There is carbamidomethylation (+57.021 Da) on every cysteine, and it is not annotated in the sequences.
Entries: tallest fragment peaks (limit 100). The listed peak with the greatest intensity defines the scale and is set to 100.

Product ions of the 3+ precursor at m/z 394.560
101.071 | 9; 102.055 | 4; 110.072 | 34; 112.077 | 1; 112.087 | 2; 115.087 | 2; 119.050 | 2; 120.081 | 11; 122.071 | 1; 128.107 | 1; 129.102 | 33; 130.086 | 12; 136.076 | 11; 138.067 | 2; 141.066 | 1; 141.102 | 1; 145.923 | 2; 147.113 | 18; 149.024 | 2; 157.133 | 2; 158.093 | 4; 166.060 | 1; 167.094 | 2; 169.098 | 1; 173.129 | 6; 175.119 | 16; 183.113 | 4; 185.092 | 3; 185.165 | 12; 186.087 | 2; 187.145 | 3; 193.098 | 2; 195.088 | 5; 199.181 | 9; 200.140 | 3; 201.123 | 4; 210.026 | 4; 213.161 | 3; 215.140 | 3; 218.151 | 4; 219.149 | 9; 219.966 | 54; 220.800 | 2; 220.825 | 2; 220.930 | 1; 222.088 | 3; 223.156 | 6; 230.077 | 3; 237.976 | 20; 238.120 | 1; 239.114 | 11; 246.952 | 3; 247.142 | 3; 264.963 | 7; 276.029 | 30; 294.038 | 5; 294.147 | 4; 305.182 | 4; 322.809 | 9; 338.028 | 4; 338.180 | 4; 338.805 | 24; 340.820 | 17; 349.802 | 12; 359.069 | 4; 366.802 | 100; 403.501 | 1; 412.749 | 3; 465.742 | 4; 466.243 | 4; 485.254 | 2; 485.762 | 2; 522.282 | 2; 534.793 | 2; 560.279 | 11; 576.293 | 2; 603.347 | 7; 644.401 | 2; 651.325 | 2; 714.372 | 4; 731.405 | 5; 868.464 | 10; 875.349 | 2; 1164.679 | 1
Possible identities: {"IVTHQGQLSAK": "99%"}
Modified residues: none
Chemical formula: C51H88N16O16
Calculated mass: 1180.6564 Da
Share of listed intensity explained: 26%
Precursor neutral mass: 1180.658 Da
Order not fixed by the main ion series: G6-L8
Labelled peaks:
m/z 147.113: y1+
m/z 218.151: y2+
m/z 305.182: y3+
m/z 603.347: y6+
m/z 731.405: y7+
m/z 868.464: y8+
m/z 485.254: y9++
m/z 534.793: y10++
m/z 213.161: b2+
m/z 129.102: y1-H2O+
m/z 130.086: y1-NH3+
m/z 200.140: y2-H2O+
m/z 201.123: y2-NH3+
m/z 714.372: y7-NH3+
m/z 185.165: a2+
m/z 101.071: immonium Q
m/z 110.072: immonium H

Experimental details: Protease: trypsin. Mass spectrometer: Orbitrap Fusion. Multiply charged fragments may be listed at their singly charged m/z, since the data were charge-deconvoluted.